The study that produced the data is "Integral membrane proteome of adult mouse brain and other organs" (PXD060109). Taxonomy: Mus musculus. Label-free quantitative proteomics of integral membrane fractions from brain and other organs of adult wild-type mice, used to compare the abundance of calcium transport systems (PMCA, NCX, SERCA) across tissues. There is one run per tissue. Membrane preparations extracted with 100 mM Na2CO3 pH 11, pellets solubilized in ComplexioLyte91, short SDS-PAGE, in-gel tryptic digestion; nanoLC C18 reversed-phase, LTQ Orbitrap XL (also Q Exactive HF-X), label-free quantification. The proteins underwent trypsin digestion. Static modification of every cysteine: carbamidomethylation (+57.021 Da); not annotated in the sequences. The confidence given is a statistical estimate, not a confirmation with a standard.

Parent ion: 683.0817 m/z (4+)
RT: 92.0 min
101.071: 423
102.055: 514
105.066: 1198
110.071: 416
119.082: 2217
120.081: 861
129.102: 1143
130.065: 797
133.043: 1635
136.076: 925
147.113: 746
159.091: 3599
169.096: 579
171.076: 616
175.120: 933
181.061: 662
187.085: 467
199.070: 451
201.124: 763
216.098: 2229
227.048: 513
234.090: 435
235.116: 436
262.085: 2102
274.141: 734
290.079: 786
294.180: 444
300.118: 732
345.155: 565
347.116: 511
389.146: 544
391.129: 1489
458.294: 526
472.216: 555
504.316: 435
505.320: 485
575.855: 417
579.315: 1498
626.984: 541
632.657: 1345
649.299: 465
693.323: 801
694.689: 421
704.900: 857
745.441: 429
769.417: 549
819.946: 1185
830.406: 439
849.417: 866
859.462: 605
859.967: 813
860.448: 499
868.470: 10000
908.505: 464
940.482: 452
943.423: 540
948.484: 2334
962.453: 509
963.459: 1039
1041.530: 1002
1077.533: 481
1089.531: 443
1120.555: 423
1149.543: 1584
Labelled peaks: y1 +R = 175.120, y10++ = 575.855, y12++ +EE = 704.900, y13++ +E = 769.417, y14++ +T = 819.946, y15++ +P = 868.470, y15+++ = 579.315, y16++ +C = 948.484, y16+++ = 632.657, y17++ +W = 1041.530, y17+++ = 694.689, y19++ +SA = 1120.555, b2 +TC = 262.085, b3 +E = 391.129, y15-H2O++ = 859.462, y15-NH3++ = 859.967, a2 = 234.090, int AP = 169.096, int CE = 290.079, int SAW = 345.155, int WC = 347.116, int CEV = 389.146, imm. E = 102.055, imm. C(cam) = 133.043, imm. W = 159.091
Plausible peptides:
1. TCEVSAWCPTEEEKEAPRPALLR, probability 99%
Formula: C116H185N33O39S2
Calculated monoisotopic mass: 2728.2949 Da
Mass error: +1.0 ppm
Cleavages seen: 11 of 22
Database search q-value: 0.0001
Observed mass: 2728.298 Da